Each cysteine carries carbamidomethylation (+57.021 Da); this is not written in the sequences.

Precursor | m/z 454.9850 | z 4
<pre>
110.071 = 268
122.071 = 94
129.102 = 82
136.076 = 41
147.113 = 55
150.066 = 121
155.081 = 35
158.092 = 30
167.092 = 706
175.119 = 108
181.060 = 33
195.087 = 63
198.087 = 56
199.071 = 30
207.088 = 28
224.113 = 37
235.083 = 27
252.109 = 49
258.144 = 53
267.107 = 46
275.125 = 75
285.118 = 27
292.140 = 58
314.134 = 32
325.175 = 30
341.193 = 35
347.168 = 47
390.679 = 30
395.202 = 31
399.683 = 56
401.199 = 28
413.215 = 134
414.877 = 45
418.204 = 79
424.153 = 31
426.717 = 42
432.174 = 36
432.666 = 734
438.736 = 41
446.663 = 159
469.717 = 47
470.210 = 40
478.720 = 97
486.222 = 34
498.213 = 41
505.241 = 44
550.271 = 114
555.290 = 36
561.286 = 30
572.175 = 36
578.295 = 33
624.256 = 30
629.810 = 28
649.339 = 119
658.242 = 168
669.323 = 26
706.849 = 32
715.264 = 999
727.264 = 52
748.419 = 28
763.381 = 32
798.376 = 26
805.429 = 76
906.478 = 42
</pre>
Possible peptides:
  LPGHHGPTNTGVVHHEK (0.99)
Monoisotopic mass: 1815.9129 Da; Precursor error: -1.1 ppm; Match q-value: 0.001; Precursor neutral mass: 1815.911 Da; Order not shown by the fragments: P2-H4, H5-P7, T8-N9, H15-E16
Fragment matches:
- 147.113: y(1)
- 413.215: y(3)
- 550.271: y(4)
- 649.339: y(5)
- 325.175: y(5)^2
- 748.419: y(6)
- 805.429: y(7)
- 906.478: y(8)
- 561.286: y(10)^2
- 706.849: y(13)^2
- 426.717: y(16)^4
- 129.102: y(1)-H2O
- 258.144: y(2)-H2O
- 395.202: y(3)-H2O
- 629.810: y(12)-NH3^2
- 110.071: imm H

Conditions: The specimen is from Arabidopsis thaliana. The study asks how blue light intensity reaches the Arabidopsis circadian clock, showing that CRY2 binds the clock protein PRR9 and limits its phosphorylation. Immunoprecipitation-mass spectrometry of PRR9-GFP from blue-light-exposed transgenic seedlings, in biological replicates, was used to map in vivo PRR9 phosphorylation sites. Experimental condition: genotype: PRR9:PRR9-GFP transgenic; material: seedlings; treatment: blue light 40 µmol m-2 s-1; time: 5 h blue light from ZT0 (ZT5); medium: MS medium with 3% sucrose; extract: GFP-Trap immunoprecipitation of PRR9-GFP, on-bead trypsin digest. Protease used: trypsin. Note that the data were acquired on Orbitrap Fusion Lumos with HCD fragmentation.